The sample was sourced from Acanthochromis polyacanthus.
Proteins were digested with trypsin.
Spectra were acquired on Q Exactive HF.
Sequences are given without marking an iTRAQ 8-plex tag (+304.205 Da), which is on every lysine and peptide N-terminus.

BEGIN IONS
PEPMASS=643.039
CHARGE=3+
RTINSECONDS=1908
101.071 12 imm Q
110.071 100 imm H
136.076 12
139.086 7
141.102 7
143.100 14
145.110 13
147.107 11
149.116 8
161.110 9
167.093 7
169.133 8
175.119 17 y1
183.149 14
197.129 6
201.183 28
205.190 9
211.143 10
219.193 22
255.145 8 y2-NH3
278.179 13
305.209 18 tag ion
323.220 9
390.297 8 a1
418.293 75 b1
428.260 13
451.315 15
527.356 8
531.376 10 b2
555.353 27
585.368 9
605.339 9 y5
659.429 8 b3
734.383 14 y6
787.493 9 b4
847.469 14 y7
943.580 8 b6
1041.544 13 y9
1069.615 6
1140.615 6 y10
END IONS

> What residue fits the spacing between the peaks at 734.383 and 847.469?
gap=113.086; residue=leucine or isoleucine (L/I); residue mass=113.084

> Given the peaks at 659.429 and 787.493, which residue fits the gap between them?
The observed gap, 128.064, agrees with the residue mass of glutamine (Q), 128.059.

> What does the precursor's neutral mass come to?
Taking the proton mass 1.00728 off the m/z and then multiplying by 3 gives 1926.095 Da.

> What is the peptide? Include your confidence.
ILQQVGHLEFVSPR (secure, 99%)